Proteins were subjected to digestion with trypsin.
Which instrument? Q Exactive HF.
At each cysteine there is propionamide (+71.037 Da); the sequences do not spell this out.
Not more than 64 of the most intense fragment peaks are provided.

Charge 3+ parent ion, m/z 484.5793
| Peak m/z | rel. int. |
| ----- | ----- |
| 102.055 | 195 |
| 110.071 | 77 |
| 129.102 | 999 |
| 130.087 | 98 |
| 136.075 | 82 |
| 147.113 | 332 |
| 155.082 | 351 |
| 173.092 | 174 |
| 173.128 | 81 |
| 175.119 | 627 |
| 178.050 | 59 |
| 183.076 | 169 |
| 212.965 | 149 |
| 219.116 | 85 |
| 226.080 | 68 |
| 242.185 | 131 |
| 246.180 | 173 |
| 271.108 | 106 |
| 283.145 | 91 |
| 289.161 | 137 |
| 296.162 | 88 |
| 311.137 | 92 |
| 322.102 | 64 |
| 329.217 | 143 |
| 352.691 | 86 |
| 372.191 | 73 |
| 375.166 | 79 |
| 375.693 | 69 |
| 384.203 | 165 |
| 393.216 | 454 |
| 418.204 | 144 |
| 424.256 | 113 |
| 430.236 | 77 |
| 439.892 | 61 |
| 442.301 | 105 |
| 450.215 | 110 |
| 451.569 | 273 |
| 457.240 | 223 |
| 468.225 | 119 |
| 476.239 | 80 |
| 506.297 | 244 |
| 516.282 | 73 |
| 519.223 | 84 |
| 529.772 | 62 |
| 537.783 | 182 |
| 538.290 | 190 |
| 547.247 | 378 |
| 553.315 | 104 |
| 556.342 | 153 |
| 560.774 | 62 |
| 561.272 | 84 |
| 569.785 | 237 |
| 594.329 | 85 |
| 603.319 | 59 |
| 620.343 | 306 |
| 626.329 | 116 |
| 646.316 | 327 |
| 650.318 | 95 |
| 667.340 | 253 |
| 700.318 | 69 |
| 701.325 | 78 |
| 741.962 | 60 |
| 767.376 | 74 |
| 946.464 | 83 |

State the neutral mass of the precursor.
Neutral mass: 1450.716 Da; formula: (m/z − 1.00728) × 3.

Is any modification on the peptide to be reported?
Affirmative: oxidation on M7 and oxidation on M10.

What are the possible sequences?
EALKNEM(+15.99)NIM(+15.99)VK (confident)

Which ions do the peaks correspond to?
{"a1+": 102.055, "y1-H2O+": 129.102, "y1-NH3+": 130.087, "y1+": 147.113, "a2+": 173.092, "b2-H2O+": 183.076, "y2+": 246.180, "b3-H2O+": 296.162, "y3-CH4SO+": 329.217, "int. M(+15.99)NI": 375.166, "y3+": 393.216, "b4-H2O+": 424.256, "y4-CH4SO+": 442.301, "y4+": 506.297, "int. KNEM(+15.99)": 519.223, "y9-CH4SO++": 537.783, "y5-CH4SO+": 556.342, "y9-H2O++": 560.774, "y9-NH3++": 561.272, "y9++": 569.785, "y10-CH4SO++": 594.329, "y5-NH3+": 603.319, "y5+": 620.343, "y10++": 626.329, "b6-H2O+": 667.340, "y6+": 767.376, "y8-CH4SO+": 946.464}

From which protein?
Inositol monophosphatase 1 (IMPA1, P20456), residues 25 to 36.

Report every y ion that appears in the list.
y1, y2, y3, y4, y5, y6, y9 and y10.

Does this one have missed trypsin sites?
Missed cleavages: 1; C-terminal to K4.

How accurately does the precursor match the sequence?
Expected m/z 484.5793; deviation +0.1 ppm.